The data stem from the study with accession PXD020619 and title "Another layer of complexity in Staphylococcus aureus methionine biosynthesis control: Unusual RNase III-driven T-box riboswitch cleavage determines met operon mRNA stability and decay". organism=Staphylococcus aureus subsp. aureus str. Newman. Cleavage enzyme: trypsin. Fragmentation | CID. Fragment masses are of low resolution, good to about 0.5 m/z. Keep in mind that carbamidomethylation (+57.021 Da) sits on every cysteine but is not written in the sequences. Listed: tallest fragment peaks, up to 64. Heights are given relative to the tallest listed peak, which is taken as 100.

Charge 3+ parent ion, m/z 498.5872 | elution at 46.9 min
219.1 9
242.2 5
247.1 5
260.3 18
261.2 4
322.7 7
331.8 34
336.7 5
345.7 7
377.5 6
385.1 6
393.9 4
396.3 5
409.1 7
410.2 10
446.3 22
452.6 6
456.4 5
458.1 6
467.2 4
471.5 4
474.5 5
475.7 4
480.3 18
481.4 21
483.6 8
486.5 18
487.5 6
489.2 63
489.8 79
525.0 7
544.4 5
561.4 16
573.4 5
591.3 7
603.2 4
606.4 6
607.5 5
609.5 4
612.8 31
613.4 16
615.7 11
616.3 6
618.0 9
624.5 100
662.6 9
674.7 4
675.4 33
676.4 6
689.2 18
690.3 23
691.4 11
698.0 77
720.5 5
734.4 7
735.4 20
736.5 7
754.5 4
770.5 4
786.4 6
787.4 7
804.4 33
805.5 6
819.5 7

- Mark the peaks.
  219.1 (a2+), 242.2 (y2-H2O+), 247.1 (b2+), 260.3 (y2+), 410.2 (b7++), 446.3 (y4+), 561.4 (y5+), 573.4 (b5-H2O+), 591.3 (b5+), 618.0 (b11++), 624.5 (y11++), 675.4 (y6+), 676.4 (y6+ M+1), 690.3 (b6+), 691.4 (b6+ M+1), 698.0 (y12++), 804.4 (y7+), 805.5 (y7+ M+1), 819.5 (b7+)

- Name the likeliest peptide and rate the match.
  VFKDTVENDGEIK
Probability correct: 99%
Other contenders: nothing close

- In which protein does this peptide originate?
  Aspartate--tRNA ligase (aspS, A6QHH2), residues 313 to 325.

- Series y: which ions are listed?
  y2, y4, y5, y6, y7, y11 and y12.